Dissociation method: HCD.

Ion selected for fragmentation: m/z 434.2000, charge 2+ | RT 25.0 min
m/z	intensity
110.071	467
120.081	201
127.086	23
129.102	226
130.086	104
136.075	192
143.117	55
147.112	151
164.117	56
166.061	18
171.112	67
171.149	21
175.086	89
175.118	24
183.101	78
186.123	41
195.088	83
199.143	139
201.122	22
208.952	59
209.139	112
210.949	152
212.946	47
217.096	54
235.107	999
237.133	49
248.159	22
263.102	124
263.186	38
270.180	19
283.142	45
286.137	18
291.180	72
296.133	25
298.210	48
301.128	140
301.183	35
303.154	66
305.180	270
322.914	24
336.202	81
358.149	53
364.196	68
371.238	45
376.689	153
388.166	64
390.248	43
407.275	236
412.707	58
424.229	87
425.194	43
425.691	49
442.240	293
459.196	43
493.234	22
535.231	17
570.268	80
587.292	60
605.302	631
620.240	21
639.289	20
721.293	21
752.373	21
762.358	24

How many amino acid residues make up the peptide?
Its length is 7 residues.

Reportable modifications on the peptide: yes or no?
No modifications to list.

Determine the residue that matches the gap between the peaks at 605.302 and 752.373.
The interval measures 147.071 and matches phenylalanine (F), residue mass 147.068.

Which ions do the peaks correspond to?
147.11  y1
248.16  y2
305.18  y3
442.24  y4
605.30  y5
303.15  y5^2
752.37  y6
376.69  y6^2
263.10  b2
620.24  b5
721.29  b6
129.10  y1-18
130.09  y1-17
424.23  y4-18
587.29  y5-18
235.11  a2
425.19  p-18^2
425.69  p-17^2
195.09  int. HG
296.13  int. HGT
301.13  int. YH
358.15  int. YHG
459.20  int. YHGT
110.07  imm. H
120.08  imm. F
136.08  imm. Y

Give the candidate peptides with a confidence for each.
DFYHGTK, probable

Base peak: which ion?
The identity of the m/z 235.107 peak is a2: the first 2 residues (DF), charge 1+, minus CO.

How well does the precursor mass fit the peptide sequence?
The calculated m/z comes out at 434.2034, for an error of -7.9 ppm.

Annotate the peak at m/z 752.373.
The m/z 752.373 peak is y6, meaning the last 6 residues (FYHGTK), charge 1+.

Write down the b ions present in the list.
b2, b5 and b6.